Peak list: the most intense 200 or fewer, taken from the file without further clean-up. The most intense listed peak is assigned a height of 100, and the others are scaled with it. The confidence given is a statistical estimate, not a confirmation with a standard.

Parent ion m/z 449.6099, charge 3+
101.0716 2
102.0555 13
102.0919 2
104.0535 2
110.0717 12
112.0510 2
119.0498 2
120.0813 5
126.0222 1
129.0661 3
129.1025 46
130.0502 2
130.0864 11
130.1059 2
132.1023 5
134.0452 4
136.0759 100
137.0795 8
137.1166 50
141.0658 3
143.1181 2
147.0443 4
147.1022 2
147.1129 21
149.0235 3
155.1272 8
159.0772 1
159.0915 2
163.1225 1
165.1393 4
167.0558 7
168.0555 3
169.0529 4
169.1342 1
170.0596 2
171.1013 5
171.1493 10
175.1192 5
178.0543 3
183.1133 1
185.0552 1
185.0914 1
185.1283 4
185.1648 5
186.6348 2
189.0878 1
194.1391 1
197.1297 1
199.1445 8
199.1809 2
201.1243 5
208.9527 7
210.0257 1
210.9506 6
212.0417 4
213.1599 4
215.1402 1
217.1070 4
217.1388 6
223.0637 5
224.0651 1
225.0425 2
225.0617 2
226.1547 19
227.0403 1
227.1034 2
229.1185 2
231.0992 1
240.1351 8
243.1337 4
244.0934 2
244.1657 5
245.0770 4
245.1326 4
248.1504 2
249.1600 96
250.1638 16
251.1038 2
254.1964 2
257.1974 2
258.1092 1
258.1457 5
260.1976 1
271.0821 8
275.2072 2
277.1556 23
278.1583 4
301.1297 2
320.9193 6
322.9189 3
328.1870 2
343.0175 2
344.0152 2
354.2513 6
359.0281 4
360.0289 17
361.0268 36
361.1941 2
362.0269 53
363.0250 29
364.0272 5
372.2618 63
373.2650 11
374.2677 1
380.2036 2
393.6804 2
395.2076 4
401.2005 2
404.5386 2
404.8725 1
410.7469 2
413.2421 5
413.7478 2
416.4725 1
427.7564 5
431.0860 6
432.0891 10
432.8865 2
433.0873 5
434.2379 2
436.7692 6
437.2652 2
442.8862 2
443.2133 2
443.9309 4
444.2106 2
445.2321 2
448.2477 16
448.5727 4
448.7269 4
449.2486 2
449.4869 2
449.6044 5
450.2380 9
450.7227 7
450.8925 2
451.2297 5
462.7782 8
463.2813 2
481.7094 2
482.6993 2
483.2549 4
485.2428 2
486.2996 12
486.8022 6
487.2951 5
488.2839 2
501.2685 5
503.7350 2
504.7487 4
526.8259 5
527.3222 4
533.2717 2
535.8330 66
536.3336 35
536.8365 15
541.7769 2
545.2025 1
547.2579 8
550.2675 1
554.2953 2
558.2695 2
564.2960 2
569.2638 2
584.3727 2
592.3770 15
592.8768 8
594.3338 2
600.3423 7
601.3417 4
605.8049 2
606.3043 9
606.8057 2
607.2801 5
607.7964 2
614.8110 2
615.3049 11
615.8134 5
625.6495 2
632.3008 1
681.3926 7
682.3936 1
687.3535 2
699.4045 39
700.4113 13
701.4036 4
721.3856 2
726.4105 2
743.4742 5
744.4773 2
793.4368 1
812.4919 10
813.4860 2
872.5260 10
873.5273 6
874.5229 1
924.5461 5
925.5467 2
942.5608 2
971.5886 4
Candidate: YIVVEKKDPKK (firm, 99%)
Chemical formula: C63H107N15O17
Explained intensity: 50%
Source protein: Beta-microseminoprotein (MSMB, P08118)
Residues: 95-105
Neutral mass: 1345.808 Da
Fragment annotation: 102.0555: imm. E, 129.1025: y1-H2O, 130.0864: y1-NH3, 130.1059: y1-H2O iso1, 136.0759: imm. Y, 137.0795: imm. Y iso1, 147.1129: y1, 171.1493: int. VV-CO, 185.1648: int. IV-CO, 186.6348: y3++, 199.1445: int. VV, 201.1243: int. VE-CO, 213.1599: int. IV, 226.1547: int. PK, 229.1185: int. VE, 240.1351: int. EK-H2O, 249.1600: a2, 250.1638: a2 iso1, 257.1974: y2-H2O, 258.1457: int. EK, 275.2072: y2, 277.1556: b2, 278.1583: b2 iso1, 328.1870: int. VVE, 354.2513: y3-H2O, 372.2618: y3, 373.2650: y3 iso1, 374.2677: y3 iso2, 427.7564: y7-H2O++, 436.7692: y7++, 443.9309: precursor-NH3+++, 449.6044: precursor+++, 486.2996: y8++, 486.8022: y8++ iso1, 487.2951: y4, 488.2839: b8++, 501.2685: int. EKKD, 526.8259: y9-H2O++, 535.8330: y9++, 536.3336: y9++ iso1, 536.8365: y9++ iso2, 592.3770: y10++, 592.8768: y10++ iso1, 743.4742: y6, 744.4773: y6 iso1, 872.5260: y7, 873.5273: y7 iso1, 874.5229: y7 iso2, 971.5886: y8

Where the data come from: The sample was prepared from Homo sapiens. The sample: material: prostate tissue, FFPE radical prostatectomy; extract: whole cell protein extract, FASP digest; method: super-SILAC spike-in, SAX fractionation, Q Exactive. Proteins were proteolysed with trypsin. MS/MS fragmentation: HCD.